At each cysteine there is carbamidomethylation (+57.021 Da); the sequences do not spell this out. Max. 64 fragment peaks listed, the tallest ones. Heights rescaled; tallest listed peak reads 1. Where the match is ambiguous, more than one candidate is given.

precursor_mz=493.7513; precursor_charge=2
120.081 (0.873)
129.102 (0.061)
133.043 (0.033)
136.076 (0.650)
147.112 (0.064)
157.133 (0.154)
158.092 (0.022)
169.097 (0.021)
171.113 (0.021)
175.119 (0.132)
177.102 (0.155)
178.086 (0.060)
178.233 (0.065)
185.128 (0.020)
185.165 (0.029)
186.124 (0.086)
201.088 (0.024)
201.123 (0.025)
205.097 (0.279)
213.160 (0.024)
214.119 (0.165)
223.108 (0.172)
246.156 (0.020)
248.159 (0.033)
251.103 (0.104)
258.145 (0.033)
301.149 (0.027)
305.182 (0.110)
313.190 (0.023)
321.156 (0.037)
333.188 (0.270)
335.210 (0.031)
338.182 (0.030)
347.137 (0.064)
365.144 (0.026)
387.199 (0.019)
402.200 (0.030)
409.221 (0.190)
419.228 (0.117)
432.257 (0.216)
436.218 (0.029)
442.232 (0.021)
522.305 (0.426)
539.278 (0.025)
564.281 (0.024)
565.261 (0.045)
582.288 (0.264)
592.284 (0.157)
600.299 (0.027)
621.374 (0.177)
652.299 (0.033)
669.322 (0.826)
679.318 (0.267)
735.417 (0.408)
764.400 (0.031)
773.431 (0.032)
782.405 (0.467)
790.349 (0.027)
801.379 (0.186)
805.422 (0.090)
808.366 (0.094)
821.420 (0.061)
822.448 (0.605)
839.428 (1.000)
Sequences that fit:
1) FGLSYNGTK - 0.99
Molecular formula: C45H67N11O14
Calculated monoisotopic mass: 985.4869 Da
Matched intensity: 57%
Bond coverage: 8 of 8
Taxon: Trichoplusia ni
Observed mass: 985.488 Da
Order not shown by the fragments: none
Labelled peaks:
| m/z | ion |
|---|---|
| 120.081 | Imm-F |
| 129.102 | y1-H2O |
| 136.076 | Imm-Y |
| 147.112 | y1 |
| 171.113 | internal-GL |
| 177.102 | a2 |
| 201.123 | internal-LS |
| 205.097 | b2 |
| 223.108 | internal-SY-CO |
| 248.159 | y2 |
| 251.103 | internal-SY |
| 258.145 | internal-GLS |
| 305.182 | y3 |
| 347.137 | internal-SYN-H2O |
| 365.144 | internal-SYN |
| 387.199 | b4-H2O |
| 402.200 | y4-NH3 |
| 419.228 | y4 |
| 564.281 | y5-H2O |
| 565.261 | y5-NH3 |
| 582.288 | y5 |
| 652.299 | y6-NH3 |
| 669.322 | y6 |
| 764.400 | y7-H2O |
| 782.405 | y7 |
| 821.420 | y8-H2O |
| 839.428 | y8 |

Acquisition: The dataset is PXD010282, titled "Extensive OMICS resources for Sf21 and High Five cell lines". Species in the dataset: Spodoptera frugiperda and Trichoplusia ni. Experimental condition: strain: High Five; material: cells; extract: tryptic peptides, high pH reversed-phase prefractionated; method: MaxQuant Andromeda peak list, HCD FTMS. The digestion used trypsin. Peaks come from MaxQuant's processed lists, in which most multiply charged fragments are given as 1+.